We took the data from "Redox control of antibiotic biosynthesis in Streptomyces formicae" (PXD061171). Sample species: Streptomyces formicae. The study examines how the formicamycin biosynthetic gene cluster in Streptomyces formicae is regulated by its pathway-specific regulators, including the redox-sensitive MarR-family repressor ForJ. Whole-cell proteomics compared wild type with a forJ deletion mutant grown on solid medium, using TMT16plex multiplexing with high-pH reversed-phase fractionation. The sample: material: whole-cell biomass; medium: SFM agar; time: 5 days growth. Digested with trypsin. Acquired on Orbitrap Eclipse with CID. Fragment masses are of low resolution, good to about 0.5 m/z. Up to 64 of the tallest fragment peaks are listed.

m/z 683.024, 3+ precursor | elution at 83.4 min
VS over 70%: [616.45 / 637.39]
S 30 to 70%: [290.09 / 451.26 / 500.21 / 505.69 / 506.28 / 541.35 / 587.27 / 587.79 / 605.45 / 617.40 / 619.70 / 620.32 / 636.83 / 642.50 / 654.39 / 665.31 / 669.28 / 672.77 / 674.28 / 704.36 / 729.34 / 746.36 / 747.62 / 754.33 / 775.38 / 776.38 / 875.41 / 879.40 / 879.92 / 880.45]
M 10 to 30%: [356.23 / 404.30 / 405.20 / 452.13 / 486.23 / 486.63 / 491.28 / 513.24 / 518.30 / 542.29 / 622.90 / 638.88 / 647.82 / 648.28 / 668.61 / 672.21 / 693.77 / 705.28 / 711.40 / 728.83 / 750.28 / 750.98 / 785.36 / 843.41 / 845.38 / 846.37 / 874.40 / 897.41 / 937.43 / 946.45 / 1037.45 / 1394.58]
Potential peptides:
* [TMTpro]-VHIGPSDYVAWLDDR [99%]
Modified residues: a TMTpro tag on the N-terminus
Cleavages seen: 12 of 14
Measured neutral mass: 2046.050 Da
Assigned peaks: {"y2": 290.09, "y4": 518.30, "y5": 704.36, "y6": 775.38, "y7": 874.40, "y8": 1037.45, "y10²⁺": 620.32, "y11²⁺": 669.28, "y13²⁺": 754.33, "b1": 404.30, "b2": 541.35, "b3": 654.39, "b4": 711.40, "b4²⁺": 356.23, "b7²⁺": 506.28, "b8²⁺": 587.79, "b9²⁺": 636.83, "b10²⁺": 672.77, "b13²⁺": 879.92, "b14²⁺": 937.43, "a2": 513.24, "b2 M+1": 542.29}